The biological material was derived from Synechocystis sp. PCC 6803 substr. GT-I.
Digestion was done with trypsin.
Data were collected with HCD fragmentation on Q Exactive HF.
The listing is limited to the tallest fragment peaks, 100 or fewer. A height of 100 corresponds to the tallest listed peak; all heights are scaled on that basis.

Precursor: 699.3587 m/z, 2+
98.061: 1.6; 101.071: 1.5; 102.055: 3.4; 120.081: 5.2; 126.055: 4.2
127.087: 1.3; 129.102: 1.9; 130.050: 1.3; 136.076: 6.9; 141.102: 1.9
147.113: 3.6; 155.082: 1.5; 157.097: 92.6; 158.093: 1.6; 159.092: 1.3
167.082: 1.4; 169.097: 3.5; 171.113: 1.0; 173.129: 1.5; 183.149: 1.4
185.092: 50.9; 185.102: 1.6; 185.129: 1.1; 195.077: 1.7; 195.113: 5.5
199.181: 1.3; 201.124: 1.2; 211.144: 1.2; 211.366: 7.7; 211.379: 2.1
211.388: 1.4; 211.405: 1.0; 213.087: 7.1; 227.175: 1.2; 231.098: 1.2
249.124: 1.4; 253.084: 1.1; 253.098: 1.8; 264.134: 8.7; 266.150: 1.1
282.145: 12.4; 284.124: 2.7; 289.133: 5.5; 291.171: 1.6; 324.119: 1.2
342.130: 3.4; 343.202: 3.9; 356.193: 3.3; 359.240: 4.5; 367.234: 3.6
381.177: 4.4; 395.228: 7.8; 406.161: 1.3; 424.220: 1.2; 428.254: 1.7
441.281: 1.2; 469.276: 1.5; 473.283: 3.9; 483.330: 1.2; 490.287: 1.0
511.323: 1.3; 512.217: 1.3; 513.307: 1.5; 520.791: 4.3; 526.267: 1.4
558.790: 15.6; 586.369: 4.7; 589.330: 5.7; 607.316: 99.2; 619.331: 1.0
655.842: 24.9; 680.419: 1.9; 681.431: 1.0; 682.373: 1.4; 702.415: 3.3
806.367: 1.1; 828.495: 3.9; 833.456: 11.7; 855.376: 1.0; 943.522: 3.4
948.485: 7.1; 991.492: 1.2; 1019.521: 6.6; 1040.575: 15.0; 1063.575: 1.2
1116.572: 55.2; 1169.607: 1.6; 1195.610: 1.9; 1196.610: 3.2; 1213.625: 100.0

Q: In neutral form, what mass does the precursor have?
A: 1396.703 Da. Working: subtract the proton mass 1.00728 from the m/z, then multiply by 2.

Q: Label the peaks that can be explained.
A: 359.240 y3; 589.330 y5; 702.415 y6; 833.456 y7; 948.485 y8; 1019.521 y9; 1116.572 y10; 558.790 y10++; 1213.625 y11; 607.316 y11++; 655.842 y12++; 185.092 b2; 282.145 b3; 158.093 y1-NH3; 1195.610 y11-H2O; 167.082 b2-H2O; 264.134 b3-H2O; 157.097 a2; 141.102 int. PA-CO; 169.097 int. PA; 185.129 int. LA; 195.113 int. PP; 213.087 int. TE-H2O; 231.098 int. TE; 266.150 int. PPA; 284.124 int. PAD; 381.177 int. PPAD; 512.217 int. PPADM; 102.055 immonium E

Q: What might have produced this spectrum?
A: SPPPADMLTELAR
Match probability: 99%

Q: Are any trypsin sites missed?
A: No.

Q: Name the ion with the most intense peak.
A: For m/z 1213.625, the assignment is y11: the last 11 residues (PPADMLTELAR), charge 1+.

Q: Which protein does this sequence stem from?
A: Histidine biosynthesis bifunctional protein HisIE (hisI, P74755), residues 120 to 132.